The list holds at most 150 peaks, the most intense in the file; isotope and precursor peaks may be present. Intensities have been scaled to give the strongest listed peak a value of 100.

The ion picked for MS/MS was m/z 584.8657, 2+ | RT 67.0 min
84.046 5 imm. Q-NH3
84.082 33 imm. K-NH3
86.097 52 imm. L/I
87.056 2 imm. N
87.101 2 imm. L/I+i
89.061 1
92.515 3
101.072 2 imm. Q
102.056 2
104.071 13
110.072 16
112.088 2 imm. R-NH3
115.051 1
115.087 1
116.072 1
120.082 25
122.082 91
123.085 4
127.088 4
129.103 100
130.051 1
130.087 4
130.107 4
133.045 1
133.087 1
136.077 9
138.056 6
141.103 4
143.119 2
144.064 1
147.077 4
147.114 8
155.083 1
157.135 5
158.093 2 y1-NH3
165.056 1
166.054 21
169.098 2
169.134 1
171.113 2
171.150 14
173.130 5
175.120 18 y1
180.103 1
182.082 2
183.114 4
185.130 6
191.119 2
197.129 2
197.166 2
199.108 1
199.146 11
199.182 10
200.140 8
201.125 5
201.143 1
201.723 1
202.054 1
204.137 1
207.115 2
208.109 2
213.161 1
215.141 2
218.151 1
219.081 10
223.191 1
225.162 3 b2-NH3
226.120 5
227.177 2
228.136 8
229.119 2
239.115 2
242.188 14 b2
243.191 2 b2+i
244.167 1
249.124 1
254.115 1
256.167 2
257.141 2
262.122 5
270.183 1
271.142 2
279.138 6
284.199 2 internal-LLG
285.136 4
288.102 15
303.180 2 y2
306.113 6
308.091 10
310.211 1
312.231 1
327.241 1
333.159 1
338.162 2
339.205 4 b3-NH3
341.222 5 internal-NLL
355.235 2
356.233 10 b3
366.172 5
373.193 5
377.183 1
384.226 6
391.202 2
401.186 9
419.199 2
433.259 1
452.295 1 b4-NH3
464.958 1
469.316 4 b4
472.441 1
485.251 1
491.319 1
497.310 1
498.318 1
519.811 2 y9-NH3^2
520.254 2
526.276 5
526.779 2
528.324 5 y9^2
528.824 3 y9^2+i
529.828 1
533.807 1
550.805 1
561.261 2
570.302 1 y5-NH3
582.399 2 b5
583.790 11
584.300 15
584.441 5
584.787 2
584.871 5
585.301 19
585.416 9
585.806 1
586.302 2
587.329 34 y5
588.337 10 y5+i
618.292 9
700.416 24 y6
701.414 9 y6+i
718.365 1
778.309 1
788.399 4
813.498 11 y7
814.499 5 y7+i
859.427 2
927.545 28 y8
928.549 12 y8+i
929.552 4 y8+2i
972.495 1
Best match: LKNLLGQVQR (confidence 99%)
Modified residues: none
Theoretical neutral mass: 1167.7088 Da
Share of listed intensity explained: 32%
Bonds covered: 7 of 9
Protein match: Hemelipoglycoprotein, putative (IscW_ISCW021709, B7Q406)
Location: 827-836
Neutral mass: 1167.717 Da

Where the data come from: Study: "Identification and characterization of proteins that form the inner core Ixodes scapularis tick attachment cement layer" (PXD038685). Species in the dataset: Ixodes scapularis and Oryctolagus cuniculus. Conditions of this sample: extract: urea protein extract, trypsin digest. The digest was prepared with trypsin. Analysis was carried out on Q Exactive HF.